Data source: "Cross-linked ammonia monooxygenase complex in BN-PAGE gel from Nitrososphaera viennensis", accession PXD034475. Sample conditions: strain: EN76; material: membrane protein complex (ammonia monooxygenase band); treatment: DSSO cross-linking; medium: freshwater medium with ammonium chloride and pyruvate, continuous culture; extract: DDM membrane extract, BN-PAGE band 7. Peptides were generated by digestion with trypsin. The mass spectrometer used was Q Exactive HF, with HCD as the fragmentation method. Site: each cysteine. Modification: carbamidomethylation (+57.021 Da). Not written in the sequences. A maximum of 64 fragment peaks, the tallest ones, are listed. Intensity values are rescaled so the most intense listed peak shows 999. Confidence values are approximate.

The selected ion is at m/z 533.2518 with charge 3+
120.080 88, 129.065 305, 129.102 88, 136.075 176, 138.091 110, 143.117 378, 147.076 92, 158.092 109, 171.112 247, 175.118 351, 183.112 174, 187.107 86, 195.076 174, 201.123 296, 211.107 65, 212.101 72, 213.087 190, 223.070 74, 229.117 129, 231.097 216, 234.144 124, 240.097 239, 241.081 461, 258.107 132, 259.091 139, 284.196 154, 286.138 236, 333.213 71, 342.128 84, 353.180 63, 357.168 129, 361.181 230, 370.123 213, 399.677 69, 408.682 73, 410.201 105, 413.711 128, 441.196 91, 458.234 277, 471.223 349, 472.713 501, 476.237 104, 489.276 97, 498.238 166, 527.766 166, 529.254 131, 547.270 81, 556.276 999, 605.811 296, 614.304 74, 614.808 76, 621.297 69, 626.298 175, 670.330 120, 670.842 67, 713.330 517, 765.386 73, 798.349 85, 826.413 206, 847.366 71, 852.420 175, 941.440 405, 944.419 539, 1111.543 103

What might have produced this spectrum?
EEEVGLDLSQHGER [very strong, 99%]

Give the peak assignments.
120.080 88 ?, 129.065 305 ?, 129.102 88 ?, 136.075 176 ?, 138.091 110 ?, 143.117 378 int GL-CO, 147.076 92 ?, 158.092 109 y1-NH3, 171.112 247 int GL, 175.118 351 y1, 183.112 174 int LS-H2O, 187.107 86 ?, 195.076 174 ?, 201.123 296 int LS, 211.107 65 int EV-H2O, 212.101 72 ?, 213.087 190 ?, 223.070 74 ?, 229.117 129 int EV, 231.097 216 a2, 234.144 124 ?, 240.097 239 ?, 241.081 461 b2-H2O, 258.107 132 ?, 259.091 139 b2, 284.196 154 ?, 286.138 236 int EVG, 333.213 71 ?, 342.128 84 ?, 353.180 63 ?, 357.168 129 y6 2+, 361.181 230 y3, 370.123 213 b3-H2O, 399.677 69 ?, 408.682 73 ?, 410.201 105 ?, 413.711 128 y7 2+, 441.196 91 ?, 458.234 277 ?, 471.223 349 y8 2+, 472.713 501 ?, 476.237 104 ?, 489.276 97 ?, 498.238 166 y4, 527.766 166 y9 2+, 529.254 131 ?, 547.270 81 y10-H2O 2+, 556.276 999 y10 2+, 605.811 296 y11 2+, 614.304 74 ?, 614.808 76 ?, 621.297 69 ?, 626.298 175 y5, 670.330 120 y12 2+, 670.842 67 ?, 713.330 517 y6, 765.386 73 ?, 798.349 85 ?, 826.413 206 y7, 847.366 71 ?, 852.420 175 ?, 941.440 405 y8, 944.419 539 ?, 1111.543 103 y10

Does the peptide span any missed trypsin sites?
No site was missed.

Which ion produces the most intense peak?
What appears at m/z 556.276 is y10 2+, namely the last 10 residues (GLDLSQHGER), charge 2+.

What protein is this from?
Ammonium transporter (amt2, A0A060HSP0), residues 484 to 497.